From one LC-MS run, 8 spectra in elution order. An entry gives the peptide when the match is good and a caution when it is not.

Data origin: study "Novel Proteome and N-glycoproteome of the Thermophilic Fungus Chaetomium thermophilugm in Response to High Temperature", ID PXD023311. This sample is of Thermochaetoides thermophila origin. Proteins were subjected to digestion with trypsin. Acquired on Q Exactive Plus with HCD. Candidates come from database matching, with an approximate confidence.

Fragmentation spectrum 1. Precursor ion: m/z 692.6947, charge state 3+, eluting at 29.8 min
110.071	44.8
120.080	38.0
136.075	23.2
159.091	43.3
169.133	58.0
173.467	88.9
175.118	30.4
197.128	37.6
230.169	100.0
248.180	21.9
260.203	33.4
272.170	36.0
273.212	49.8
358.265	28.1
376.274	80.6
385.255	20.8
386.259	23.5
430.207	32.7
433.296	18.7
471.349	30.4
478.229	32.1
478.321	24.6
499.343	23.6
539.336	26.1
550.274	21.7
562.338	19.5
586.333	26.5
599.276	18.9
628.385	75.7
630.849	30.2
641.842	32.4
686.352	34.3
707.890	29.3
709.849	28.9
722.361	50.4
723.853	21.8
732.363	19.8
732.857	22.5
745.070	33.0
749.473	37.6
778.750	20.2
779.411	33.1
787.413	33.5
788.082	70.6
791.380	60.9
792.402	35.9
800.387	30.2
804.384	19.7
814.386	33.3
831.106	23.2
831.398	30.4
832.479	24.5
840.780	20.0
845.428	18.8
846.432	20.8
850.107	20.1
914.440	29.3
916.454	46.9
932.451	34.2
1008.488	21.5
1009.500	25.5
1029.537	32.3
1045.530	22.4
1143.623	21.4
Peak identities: y1+ +R 175.118 | y2+ +P 272.170 | y3+ +L 385.255 | y6+ +EC[Carbamidomethyl]I 787.413 | y7+ +E 916.454 | y8+ +L 1029.537 | b6+ 831.398 | b7+ +T 932.451 | b8+ +L 1045.530 | b7-H2O+ 914.440 | a1+ 273.212 | prec-NH3+++ 686.352 | whole tag 230.169
Peptide: [TMT6plex]-ADQTADTLLEEC[Carbamidomethyl]ILPR via the M+2 peak (0.99)
Modified residues: a TMT 6/10/11-plex tag on the N-terminus and carbamidomethylation on C12 | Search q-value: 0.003 | Taxon: Chaetomium thermophilum

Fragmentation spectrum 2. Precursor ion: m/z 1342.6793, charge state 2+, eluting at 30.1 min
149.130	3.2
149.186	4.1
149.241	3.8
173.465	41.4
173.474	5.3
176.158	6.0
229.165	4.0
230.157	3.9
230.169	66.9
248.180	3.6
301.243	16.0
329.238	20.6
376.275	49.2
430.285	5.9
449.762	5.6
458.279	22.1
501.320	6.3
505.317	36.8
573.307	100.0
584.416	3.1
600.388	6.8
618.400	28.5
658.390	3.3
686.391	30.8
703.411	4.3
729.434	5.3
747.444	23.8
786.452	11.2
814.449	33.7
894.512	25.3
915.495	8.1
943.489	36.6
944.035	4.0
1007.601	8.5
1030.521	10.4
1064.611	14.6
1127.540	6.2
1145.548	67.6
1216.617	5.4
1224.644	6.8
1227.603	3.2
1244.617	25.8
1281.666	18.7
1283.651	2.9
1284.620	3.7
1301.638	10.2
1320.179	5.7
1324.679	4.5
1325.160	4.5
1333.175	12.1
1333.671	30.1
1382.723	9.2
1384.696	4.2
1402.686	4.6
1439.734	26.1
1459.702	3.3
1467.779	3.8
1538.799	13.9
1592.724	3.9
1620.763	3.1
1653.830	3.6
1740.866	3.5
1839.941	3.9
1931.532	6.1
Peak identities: y1+ +K[TMT6plex] 376.275 | y2+ +E 505.317 | y3+ +I 618.400 | y4+ +E 747.444 | y5+ +F 894.512 | y6+ +L 1007.601 | y7+ +G 1064.611 | y8+ +C[Carbamidomethyl] 1224.644 | y9+ +G 1281.666 | y10+ +T 1382.723 | y11+ +G 1439.734 | y12+ +V 1538.799 | y13+ +D 1653.830 | y14+ +S 1740.866 | b1+ +[TMT6plex]-V 329.238 | b2+ +E 458.279 | b3+ +D 573.307 | b4+ +L 686.391 | b5+ +Q 814.449 | b6+ +E 943.489 | b7+ +S 1030.521 | b8+ +D 1145.548 | b9+ +V 1244.617 | b10+ +G 1301.638 | b11+ +T 1402.686 | b12+ +G 1459.702 | y3-H2O+ 600.388 | y4-H2O+ 729.434 | b8-H2O+ 1127.540 | b10-NH3+ 1284.620 | a1+ 301.243 | a2+ 430.285 | a5+ 786.452 | a6+ 915.495 | a9+ 1216.617 | prec-H2O++ 1333.175 | prec-NH3++ 1333.671 | whole tag 230.169
Peptide: [TMT6plex]-VEDLQESDVGTGC[Carbamidomethyl]GLFEIEK[TMT6plex] via the M+1 peak (0.99)
Modified residues: a TMT 6/10/11-plex tag on the N-terminus, carbamidomethylation on C13 and a TMT 6/10/11-plex tag on K20 | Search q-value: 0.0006 | Taxon: Chaetomium thermophilum

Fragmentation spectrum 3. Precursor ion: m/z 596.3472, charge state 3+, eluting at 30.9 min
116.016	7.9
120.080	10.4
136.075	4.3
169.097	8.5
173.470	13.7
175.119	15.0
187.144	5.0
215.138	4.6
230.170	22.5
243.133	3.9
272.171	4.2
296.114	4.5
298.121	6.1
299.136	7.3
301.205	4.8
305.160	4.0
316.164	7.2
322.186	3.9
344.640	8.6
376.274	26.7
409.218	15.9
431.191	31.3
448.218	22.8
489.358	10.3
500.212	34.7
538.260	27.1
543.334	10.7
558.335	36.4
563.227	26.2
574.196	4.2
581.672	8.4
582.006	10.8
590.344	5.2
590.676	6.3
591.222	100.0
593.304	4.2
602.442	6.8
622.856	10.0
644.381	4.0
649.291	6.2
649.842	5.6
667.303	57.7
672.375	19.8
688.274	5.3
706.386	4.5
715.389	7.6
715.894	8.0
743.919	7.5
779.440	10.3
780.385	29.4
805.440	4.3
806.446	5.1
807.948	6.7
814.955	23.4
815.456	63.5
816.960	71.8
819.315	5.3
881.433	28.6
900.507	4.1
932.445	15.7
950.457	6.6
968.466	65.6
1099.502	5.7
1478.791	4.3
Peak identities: no ion series assigned
Peptide: no peptide assigned

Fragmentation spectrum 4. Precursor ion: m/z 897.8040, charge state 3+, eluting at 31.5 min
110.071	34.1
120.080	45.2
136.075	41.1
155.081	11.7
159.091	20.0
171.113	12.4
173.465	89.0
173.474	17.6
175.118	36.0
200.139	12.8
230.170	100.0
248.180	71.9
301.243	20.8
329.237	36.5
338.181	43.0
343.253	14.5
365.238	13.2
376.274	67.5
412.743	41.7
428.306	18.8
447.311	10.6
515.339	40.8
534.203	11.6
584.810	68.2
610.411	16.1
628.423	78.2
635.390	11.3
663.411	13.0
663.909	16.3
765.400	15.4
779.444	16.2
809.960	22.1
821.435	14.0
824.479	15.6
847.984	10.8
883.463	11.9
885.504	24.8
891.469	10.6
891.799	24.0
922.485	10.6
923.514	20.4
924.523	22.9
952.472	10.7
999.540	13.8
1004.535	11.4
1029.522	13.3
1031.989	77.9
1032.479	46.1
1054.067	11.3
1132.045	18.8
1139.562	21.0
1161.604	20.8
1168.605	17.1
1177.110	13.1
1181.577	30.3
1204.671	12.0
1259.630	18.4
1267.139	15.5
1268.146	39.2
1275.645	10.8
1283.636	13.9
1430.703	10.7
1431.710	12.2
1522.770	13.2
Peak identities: y1+ +R 175.118 | y2+ +Y 338.181 | y4+ +K[TMT6plex]E 824.479 | y4++ 412.743 | y7+ +TQD 1168.605 | y7++ 584.810 | y8+ +D 1283.636 | y9+ +F 1430.703 | y10++ +V 765.400 | y14++ 1031.989 | y16++ +SL 1132.045 | y17++ +V 1181.577 | b1+ +[TMT6plex]-V 329.237 | b2+ +V 428.306 | b3+ +S 515.339 | b4+ +L 628.423 | b6+ +PC[Carbamidomethyl] 885.504 | b8+ +FE 1161.604 | b11+ +VFD 1522.770 | b16++ 1177.110 | y5-NH3+ 922.485 | b4-H2O+ 610.411 | a1+ 301.243 | prec-H2O+++ 891.469 | prec-NH3+++ 891.799 | int. PC[Carbamidomethyl]FE 534.203 | Imm-F 120.080 | Imm-Y 136.075 | whole tag 230.170 | y9+ isotope 1431.710
Peptide: [TMT6plex]-VVSLPC[Carbamidomethyl]FEVFDTQDK[TMT6plex]EYR via the M+1 peak (0.99)
Modified residues: a TMT 6/10/11-plex tag on the N-terminus, carbamidomethylation on C6 and a TMT 6/10/11-plex tag on K15 | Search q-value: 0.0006 | Taxon: Chaetomium thermophilum

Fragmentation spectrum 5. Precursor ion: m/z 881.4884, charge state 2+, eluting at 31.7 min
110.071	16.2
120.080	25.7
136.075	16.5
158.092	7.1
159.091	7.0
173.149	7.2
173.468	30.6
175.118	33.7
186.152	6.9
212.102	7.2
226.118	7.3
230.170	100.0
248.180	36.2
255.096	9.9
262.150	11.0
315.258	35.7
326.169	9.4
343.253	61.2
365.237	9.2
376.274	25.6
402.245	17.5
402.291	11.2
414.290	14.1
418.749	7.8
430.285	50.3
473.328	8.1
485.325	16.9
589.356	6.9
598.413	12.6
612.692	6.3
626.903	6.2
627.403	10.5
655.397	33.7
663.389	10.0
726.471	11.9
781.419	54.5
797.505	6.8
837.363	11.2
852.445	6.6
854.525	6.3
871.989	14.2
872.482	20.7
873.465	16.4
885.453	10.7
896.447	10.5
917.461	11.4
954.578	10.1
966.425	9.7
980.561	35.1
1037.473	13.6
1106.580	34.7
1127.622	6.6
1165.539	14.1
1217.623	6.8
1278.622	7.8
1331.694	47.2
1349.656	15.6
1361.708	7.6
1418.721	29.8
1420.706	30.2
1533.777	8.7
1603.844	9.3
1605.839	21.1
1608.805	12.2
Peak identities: y1+ +R 175.118 | y2+ +S 262.150 | y7+ 781.419 | y8+ +D 896.447 | y10+ +PL 1106.580 | y12+ +PQ 1331.694 | y13+ +S 1418.721 | b1+ +[TMT6plex]-L 343.253 | b2+ +S 430.285 | b4+ +PQ 655.397 | b7+ +PLD 980.561 | b8+ +F 1127.622 | y1-NH3+ 158.092 | y11-NH3+ 1217.623 | a1+ 315.258 | a2+ 402.291 | a4+ 627.403 | prec-H2O++ 871.989 | prec-NH3++ 872.482 | int. PQ 226.118 | int. PLD 326.169 | Imm-F 120.080 | whole tag 230.170
Peptide: [TMT6plex]-LSPQPLDFLTSASR via the M+1 peak (0.99)
Modified residues: a TMT 6/10/11-plex tag on the N-terminus | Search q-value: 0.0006 | Taxon: Chaetomium thermophilum

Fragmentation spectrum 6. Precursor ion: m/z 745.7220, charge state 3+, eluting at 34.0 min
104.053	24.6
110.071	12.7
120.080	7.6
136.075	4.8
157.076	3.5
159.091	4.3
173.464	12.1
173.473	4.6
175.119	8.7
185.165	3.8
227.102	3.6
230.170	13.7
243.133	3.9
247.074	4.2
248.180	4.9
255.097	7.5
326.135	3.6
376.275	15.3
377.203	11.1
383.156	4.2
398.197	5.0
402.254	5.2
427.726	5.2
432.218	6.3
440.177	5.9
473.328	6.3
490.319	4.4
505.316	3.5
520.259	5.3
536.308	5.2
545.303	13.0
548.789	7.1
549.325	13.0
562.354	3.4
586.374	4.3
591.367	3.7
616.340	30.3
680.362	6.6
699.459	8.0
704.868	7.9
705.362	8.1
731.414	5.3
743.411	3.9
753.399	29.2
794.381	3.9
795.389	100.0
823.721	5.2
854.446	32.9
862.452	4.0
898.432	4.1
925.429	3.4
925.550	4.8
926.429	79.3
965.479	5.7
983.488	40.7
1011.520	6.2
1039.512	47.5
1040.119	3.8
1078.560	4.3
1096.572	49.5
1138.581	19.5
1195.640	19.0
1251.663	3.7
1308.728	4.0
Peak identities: y1+ +R 175.119 | y3+ +QE 432.218 | y4+ +I 545.303 | y5+ +A 616.340 | y6+ +H 753.399 | y6++ 377.203 | y7+ +T 854.446 | y7++ 427.726 | y8+ +E 983.488 | y9+ +L 1096.572 | y9++ 548.789 | y10+ +V 1195.640 | y11+ +L 1308.728 | b2+ +[TMT6plex]-TA 402.254 | b3+ +F 549.325 | b4+ +M 680.362 | b5+ +D 795.389 | b6+ +M 926.429 | b7+ +L 1039.512 | b8+ +V 1138.581 | b9+ +L 1251.663 | y8-H2O+ 965.479 | y9-H2O+ 1078.560 | a6+ 898.432 | a7+ 1011.520 | int. LE 243.133 | int. MD 247.074 | Imm-M 104.053 | Imm-H 110.071 | Imm-F 120.080 | whole tag 230.170
Peptide: [TMT6plex]-TAFMDMLVLETHAIQER via the M+1 peak (0.99)
Modified residues: a TMT 6/10/11-plex tag on the N-terminus | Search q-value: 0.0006 | Taxon: Chaetomium thermophilum

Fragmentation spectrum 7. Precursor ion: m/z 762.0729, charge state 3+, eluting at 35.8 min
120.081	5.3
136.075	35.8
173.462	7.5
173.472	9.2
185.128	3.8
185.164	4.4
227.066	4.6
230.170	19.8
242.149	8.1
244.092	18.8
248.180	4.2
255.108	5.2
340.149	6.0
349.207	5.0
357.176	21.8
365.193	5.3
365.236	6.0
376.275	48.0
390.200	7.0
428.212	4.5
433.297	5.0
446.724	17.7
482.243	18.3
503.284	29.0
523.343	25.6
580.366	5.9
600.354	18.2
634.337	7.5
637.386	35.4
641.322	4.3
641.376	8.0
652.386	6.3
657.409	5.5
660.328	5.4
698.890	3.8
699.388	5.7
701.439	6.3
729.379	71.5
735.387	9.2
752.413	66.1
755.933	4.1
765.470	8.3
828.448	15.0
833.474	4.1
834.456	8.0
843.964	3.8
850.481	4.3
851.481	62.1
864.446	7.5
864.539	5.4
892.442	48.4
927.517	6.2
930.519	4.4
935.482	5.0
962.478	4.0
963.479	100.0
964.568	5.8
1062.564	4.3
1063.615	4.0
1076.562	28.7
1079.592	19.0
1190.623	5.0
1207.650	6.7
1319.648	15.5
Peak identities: y1+ +K[TMT6plex] 376.275 | y2+ +F 523.343 | y3+ +N 637.386 | y4+ +D 752.413 | y5+ +V 851.481 | y6+ +I 964.568 | y7+ +D 1079.592 | y8+ +Q 1207.650 | b1+ +[TMT6plex]-C[Carbamidomethyl] 390.200 | b2+ +L 503.284 | b4+ +PE 729.379 | b5+ +Y 892.442 | b6+ +A 963.479 | b7+ +L 1076.562 | b9+ +QD 1319.648 | y4-NH3+ 735.387 | y5-H2O+ 833.474 | y5-NH3+ 834.456 | y7-NH3+ 1062.564 | y8-NH3+ 1190.623 | a5+ 864.446 | a6+ 935.482 | int. AL 185.128 | int. LQ 242.149 | int. QD 244.092 | int. LQD 357.176 | int. ALQD 428.212 | Imm-F 120.081 | Imm-Y 136.075 | whole tag 230.170
Peptide: [TMT6plex]-C[Carbamidomethyl]LPEYALQDIVDNFK[TMT6plex] via the M+1 peak (0.99)
Modified residues: a TMT 6/10/11-plex tag on the N-terminus, carbamidomethylation on C1 and a TMT 6/10/11-plex tag on K15 | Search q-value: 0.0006 | Taxon: Chaetomium thermophilum

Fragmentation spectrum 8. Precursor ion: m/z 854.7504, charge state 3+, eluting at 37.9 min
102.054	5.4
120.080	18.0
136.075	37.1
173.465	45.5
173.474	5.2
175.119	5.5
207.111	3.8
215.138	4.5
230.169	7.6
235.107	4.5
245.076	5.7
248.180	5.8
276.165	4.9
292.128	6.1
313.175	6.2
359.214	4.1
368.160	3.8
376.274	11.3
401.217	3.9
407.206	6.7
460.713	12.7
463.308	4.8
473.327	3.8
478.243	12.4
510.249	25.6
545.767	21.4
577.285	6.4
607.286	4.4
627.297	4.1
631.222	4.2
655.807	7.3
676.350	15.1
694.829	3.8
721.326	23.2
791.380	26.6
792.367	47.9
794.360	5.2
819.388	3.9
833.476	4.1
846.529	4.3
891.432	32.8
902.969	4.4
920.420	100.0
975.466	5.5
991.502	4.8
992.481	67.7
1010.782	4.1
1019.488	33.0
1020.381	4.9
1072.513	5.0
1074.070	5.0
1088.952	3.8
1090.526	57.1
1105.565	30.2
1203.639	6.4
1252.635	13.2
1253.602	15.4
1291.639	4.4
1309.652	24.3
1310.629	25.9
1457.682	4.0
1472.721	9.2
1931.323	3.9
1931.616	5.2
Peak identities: y1+ +R 175.119 | y2+ +T 276.165 | y3+ +M 407.206 | y4+ +A 478.243 | y5+ +E 607.286 | y6+ +N 721.326 | y7+ +A 792.367 | y8+ +V 891.432 | y9+ +T 992.481 | y10+ +L 1105.565 | y11+ +F 1252.635 | y12+ +G 1309.652 | y13+ +Y 1472.721 | b1+ +[TMT6plex]-E 359.214 | b3+ +MS 577.285 | b4+ +V 676.350 | b5+ +D 791.380 | b6+ +E 920.420 | b7+ +V 1019.488 | b8+ +A 1090.526 | b9+ +Y 1253.602 | b11+ +GF 1457.682 | y9-NH3+ 975.466 | y12-H2O+ 1291.639 | b8-H2O+ 1072.513 | int. AY-CO 207.111 | int. LT 215.138 | int. AY 235.107 | int. DE 245.076 | int. AYG 292.128 | int. YGF 368.160 | Imm-E 102.054 | Imm-F 120.080 | Imm-Y 136.075 | whole tag 230.169
Peptide: [TMT6plex]-EMSVDEVAYGFLTVANEAMTR (0.99)
Modified residues: a TMT 6/10/11-plex tag on the N-terminus | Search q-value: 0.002 | Taxon: Chaetomium thermophilum